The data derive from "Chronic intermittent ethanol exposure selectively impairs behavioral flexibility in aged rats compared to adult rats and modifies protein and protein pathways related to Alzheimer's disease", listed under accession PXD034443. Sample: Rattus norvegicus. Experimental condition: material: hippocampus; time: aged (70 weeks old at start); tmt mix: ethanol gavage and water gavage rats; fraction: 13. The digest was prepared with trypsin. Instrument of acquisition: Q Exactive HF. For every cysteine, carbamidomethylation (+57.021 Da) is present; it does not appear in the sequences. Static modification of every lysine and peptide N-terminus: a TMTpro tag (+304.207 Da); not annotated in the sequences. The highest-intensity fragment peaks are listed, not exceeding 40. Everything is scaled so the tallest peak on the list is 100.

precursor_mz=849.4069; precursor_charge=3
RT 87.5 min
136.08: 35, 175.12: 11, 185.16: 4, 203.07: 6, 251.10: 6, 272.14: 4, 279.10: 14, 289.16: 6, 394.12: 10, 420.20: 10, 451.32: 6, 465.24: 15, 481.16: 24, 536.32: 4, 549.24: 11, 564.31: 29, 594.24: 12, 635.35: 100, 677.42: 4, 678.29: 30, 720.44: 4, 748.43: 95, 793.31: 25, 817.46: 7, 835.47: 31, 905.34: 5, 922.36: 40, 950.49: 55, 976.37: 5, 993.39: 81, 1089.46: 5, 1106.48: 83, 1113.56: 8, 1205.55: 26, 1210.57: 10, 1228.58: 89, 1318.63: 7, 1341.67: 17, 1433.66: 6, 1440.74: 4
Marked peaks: 175.12 (y1+ +R) | 289.16 (y2+ +N) | 420.20 (y3+ +M) | 549.24 (y4+ +E) | 678.29 (y5+ +E) | 793.31 (y6+ +D) | 922.36 (y7+ +E) | 993.39 (y8+ +A) | 1106.48 (y9+ +L) | 1205.55 (y10+ +V) | 1318.63 (y11+ +L) | 1433.66 (y12+ +D) | 465.24 (b1+ +C) | 564.31 (b2+ +V) | 635.35 (b3+ +A) | 748.43 (b4+ +L) | 835.47 (b5+ +S) | 950.49 (b6+ +D) | 1113.56 (b7+ +Y) | 1228.58 (b8+ +D) | 1341.67 (b9+ +L) | 1440.74 (b10+ +V) | 272.14 (y2-NH3+) | 976.37 (y8-NH3+) | 1089.46 (y9-NH3+) | 817.46 (b5-H2O+) | 1210.57 (b8-H2O+) | 536.32 (a2+) | 720.44 (a4+) | 203.07 (internal SD) | 251.10 (internal DY-CO) | 279.10 (internal DY) | 394.12 (internal DYD) | 481.16 (internal SDYD) | 136.08 (imm. Y)
Interpretation: CVALSDYDLVLAEDEEMNR (99%)
Modifications: only the fixed ones | Chemical formula: C101[13C]7H173N25[15N]2O39S2 | Error: -0.5 ppm | Explained intensity: 97% | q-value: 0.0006 | Measured neutral mass: 2545.199 Da | Peptide ends: one end was not made by the enzyme